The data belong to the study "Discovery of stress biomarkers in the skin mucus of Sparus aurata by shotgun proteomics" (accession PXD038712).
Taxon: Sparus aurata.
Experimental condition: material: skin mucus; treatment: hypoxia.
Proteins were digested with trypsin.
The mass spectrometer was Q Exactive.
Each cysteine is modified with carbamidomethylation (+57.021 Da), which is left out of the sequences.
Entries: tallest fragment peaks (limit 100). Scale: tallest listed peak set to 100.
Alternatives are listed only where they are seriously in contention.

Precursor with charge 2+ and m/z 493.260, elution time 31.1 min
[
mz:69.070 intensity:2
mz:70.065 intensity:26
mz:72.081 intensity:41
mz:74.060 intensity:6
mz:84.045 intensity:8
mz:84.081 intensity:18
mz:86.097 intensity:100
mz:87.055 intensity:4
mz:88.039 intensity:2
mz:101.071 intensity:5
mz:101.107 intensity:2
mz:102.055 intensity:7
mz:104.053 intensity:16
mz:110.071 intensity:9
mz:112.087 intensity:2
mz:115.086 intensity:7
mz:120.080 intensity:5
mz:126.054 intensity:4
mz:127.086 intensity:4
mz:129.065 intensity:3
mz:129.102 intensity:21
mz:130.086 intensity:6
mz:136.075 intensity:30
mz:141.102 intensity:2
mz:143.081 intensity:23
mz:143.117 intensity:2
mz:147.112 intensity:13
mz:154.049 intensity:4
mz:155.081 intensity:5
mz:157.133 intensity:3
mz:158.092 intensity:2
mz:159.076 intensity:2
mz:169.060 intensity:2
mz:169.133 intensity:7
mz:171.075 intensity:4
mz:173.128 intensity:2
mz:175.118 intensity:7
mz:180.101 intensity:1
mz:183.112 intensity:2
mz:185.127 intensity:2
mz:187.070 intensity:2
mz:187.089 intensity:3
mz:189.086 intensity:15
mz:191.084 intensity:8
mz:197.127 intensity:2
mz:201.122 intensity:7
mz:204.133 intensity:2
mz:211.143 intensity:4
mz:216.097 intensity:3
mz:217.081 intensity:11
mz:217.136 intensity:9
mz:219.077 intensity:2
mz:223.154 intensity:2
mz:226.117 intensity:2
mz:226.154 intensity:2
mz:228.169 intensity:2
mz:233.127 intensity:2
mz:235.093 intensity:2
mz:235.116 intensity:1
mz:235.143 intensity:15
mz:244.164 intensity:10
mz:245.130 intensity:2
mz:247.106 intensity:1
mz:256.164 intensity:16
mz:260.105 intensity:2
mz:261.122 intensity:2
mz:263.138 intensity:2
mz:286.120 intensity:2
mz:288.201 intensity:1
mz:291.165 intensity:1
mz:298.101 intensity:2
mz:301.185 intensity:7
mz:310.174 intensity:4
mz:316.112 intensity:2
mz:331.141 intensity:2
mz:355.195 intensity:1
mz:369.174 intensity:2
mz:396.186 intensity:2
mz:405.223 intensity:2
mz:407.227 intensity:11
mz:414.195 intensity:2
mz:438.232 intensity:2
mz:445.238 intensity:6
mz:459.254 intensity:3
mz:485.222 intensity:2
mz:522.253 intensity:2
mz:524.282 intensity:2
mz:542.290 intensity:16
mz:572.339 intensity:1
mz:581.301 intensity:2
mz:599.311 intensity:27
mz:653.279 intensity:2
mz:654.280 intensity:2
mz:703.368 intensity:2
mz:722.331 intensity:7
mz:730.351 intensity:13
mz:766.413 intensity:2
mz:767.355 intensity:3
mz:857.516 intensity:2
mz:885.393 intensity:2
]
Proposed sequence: AAIMGPPGSGK, probability 99%
Chemical formula: C42H72N12O13S
Share of listed intensity explained: 52%
Taxon: Sparus aurata
Neutral mass: 984.505 Da
Annotated peaks: 70.065 is immonium P; 84.081 is immonium K-NH3; 86.097 is immonium L/I; 101.107 is immonium K; 104.053 is immonium M; 115.086 is a2; 127.086 is internal GP-CO; 129.102 is y1-H2O; 130.086 is y1-NH3; 143.081 is b2; 147.112 is y1; 155.081 is internal GP; 157.133 is internal AI-CO; 185.127 is internal AI; 204.133 is y2; 217.136 is internal IM-CO; 228.169 is a3; 245.130 is internal IM; 256.164 is b3; 263.138 is y6-NH3++; 286.120 is internal MGP; 291.165 is y3; 396.186 is internal PPGSG; 445.238 is y5; 524.282 is y6-H2O; 542.290 is y6; 581.301 is y7-H2O; 599.311 is y7; 730.351 is y8